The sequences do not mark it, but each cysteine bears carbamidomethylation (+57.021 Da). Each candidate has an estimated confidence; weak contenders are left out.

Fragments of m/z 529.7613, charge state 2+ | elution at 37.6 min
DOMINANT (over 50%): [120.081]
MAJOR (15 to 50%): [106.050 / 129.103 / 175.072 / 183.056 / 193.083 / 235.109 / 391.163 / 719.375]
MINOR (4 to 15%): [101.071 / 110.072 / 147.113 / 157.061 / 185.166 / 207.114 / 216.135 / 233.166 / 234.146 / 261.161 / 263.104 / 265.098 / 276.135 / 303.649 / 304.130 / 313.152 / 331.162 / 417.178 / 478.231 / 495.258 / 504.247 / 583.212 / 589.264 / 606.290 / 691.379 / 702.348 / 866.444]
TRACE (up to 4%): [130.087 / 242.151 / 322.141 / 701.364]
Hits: {"SKDFQLFSS": "high"}
Formula: C48H71N11O16
Mass error: +0.0 ppm
Explained intensity: 78%
Bonds covered: 7 of 8
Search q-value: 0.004
Protein: Serotransferrin (Tf, Q921I1)
Protein positions: 298-306
Species: Mus musculus
Neutral mass: 1057.508 Da
Cleavage: one end was not made by the enzyme
Order taken from the database: S1-K2
Assigned peaks: immonium Q = 101.071; y1 = 106.050; immonium F = 120.081; y2-H2O = 175.072; y2 = 193.083; internal FS-CO = 207.114; b2 = 216.135; internal LF-CO = 233.166; internal FS = 235.109; internal QL = 242.151; internal LF = 261.161; internal DF = 263.104; internal FQ = 276.135; b5(2+) = 303.649; b3-H2O = 313.152; y3-H2O = 322.141; b3 = 331.162; internal DFQ = 391.163; b4 = 478.231; internal DFQL = 504.247; b5-NH3 = 589.264; b5 = 606.290; a6 = 691.379; b6-H2O = 701.364; b6-NH3 = 702.348; b6 = 719.375; b7 = 866.444

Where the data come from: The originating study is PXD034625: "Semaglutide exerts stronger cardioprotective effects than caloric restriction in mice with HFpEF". The sample was obtained from Mus musculus. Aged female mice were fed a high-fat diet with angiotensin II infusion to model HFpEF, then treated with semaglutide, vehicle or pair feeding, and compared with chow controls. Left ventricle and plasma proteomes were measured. Digestion protease: trypsin. The technique used to fragment the peptides was HCD.